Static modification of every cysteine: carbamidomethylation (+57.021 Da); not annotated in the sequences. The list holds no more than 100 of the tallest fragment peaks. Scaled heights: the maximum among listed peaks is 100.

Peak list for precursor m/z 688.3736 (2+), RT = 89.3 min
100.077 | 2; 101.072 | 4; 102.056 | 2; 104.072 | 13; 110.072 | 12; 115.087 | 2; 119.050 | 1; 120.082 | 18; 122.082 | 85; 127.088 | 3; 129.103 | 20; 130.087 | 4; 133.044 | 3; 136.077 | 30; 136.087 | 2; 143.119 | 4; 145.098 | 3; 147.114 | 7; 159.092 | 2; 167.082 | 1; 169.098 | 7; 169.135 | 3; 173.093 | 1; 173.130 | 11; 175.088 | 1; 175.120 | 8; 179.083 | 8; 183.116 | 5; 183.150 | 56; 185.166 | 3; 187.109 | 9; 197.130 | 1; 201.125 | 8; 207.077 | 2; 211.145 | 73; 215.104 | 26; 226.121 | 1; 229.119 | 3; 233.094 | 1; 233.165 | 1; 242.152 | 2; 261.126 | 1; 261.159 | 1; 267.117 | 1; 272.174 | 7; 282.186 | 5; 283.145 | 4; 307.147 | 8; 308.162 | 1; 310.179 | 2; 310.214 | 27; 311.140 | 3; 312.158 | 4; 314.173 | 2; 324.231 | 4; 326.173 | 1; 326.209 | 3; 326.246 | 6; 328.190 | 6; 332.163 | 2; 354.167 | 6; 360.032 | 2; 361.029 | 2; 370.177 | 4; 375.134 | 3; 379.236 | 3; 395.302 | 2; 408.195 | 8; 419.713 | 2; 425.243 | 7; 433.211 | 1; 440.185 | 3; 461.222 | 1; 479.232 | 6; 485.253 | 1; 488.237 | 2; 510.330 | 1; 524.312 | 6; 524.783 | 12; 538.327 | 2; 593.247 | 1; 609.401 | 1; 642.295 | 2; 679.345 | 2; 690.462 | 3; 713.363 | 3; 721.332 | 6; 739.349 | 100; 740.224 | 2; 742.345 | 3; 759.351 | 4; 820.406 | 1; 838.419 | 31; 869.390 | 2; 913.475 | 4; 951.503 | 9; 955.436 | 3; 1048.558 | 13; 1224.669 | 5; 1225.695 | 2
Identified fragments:
129.103 y1-H2O
130.087 y1-NH3
133.044 immonium C(cam)
136.077 immonium Y
147.114 y1
187.109 a2
215.104 b2
307.147 y2
310.179 b3-H2O
310.214 int. PIV
324.231 int. LPI
326.173 int. DLP
328.190 b3
332.163 int. PYA
370.177 y6²⁺
408.195 y3
419.713 y7²⁺
425.243 b4
433.211 int. PYAT
461.222 y4-H2O
479.232 y4
510.330 a5
524.783 y9²⁺
538.327 b5
593.247 int. PYATC
642.295 y5
739.349 y6
820.406 y7-H2O
838.419 y7
951.503 y8
1048.558 y9
Shortlist:
- VDLPIVPYATCK - near certain
Mods: only the fixed ones
Theoretical neutral mass: 1374.7217 Da
Mass error: +7.9 ppm
Explained intensity: 43%
Backbone bonds with an ion: 10 of 11
Protein: Serine protease, putative (IscW_ISCW016684, B7P8D5)
Neutral mass: 1374.733 Da
Order taken from the database: V1-D2

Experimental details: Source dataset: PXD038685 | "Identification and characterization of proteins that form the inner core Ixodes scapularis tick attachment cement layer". Organisms in this study: Ixodes scapularis and Oryctolagus cuniculus. Sample conditions: extract: urea protein extract, trypsin digest. Protease: trypsin. The measurements were made on Q Exactive HF.